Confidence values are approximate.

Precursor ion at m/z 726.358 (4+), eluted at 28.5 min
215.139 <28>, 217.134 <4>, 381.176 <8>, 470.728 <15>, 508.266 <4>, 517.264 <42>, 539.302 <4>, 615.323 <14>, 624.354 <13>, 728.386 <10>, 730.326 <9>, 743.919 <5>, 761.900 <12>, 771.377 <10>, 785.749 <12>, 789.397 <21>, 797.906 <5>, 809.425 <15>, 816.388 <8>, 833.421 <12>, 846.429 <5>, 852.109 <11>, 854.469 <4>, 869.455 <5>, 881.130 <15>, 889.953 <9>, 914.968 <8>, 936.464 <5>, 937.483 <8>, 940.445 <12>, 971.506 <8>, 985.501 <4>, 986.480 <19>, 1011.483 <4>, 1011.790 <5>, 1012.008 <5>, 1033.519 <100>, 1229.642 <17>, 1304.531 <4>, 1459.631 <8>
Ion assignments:
215.139	b2
517.264	y8(2+)
539.302	y4
615.323	y10(2+)
789.397	y6
816.388	y14(2+)
936.464	y7
985.501	b8
1033.519	y8
1229.642	y10
Sequence: TIAWDRLESQAADDTPVPFSYLNHR (good)
Modifications: none; Bond coverage: 8 of 24; Protein match: tRNA uridine 5-carboxymethylaminomethyl modification enzyme MnmG (mnmG, B8GW33); Location: 207-231; Species: Caulobacter vibrioides; Stretches of unproven order: T1-I2, A3-E8, S9-A11, A12-T15, P16-V17, S20-Y21, L22-R25

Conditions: The sample material stems from Caulobacter vibrioides NA1000. The study examines three hipBA toxin-antitoxin modules in Caulobacter crescentus and their role in antibiotic persistence and phosphorylation of aminoacyl-tRNA synthetases. These runs are an initial phosphoproteome of unstressed wild-type NA1000 in exponential growth, analysed as strong cation exchange fractions enriched for phosphopeptides. Sample conditions: strain: NA1000; material: cells; genotype: wild type; time: exponential phase; medium: PYE; extract: SCX fraction, IMAC phosphopeptide enrichment. Enzyme used for proteolysis: trypsin. Measured on Q Exactive (HCD).